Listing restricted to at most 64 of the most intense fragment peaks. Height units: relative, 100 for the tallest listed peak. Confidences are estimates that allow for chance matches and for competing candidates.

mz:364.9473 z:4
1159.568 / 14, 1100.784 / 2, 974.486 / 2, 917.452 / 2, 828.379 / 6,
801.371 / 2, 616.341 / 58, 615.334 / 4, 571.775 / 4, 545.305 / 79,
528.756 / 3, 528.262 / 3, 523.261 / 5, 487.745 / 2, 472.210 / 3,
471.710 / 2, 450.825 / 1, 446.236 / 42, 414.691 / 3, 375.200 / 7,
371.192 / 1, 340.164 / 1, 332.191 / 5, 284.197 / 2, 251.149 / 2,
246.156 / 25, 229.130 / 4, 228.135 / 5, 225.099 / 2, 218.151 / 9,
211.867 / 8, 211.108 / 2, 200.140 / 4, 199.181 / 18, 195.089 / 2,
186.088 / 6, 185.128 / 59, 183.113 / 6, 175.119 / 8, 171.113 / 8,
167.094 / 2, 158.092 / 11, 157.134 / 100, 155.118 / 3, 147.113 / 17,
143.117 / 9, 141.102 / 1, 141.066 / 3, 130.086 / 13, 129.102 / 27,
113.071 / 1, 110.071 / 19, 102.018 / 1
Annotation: 110.071 [H immonium]; 129.102 [y1-H2O+]; 130.086 [y1-NH3+]; 147.113 [y1+]; 157.134 [a2+]; 185.128 [b2+]; 200.140 [y2-H2O+]; 218.151 [y2+]; 332.191 [y3+]; 487.745 [y8++]; 523.261 [y9++]; 571.775 [y10-NH3++]; 917.452 [y7+]; 974.486 [y8+]; 1159.568 [y10+]
Ranked matches:
  ALINAGHRYENAK (prob. 0.99)
PTMs: none
Calculated monoisotopic mass: 1455.7583 Da
Precursor error: +1.3 ppm
Intensity explained: 45%
Organism: Bacillus subtilis

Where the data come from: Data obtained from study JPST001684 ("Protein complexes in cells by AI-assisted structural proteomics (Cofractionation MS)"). Sample origin: Bacillus subtilis subsp. subtilis str. 168. Sample conditions: strain: 168. The digesting enzyme was trypsin. Recorded on Q Exactive.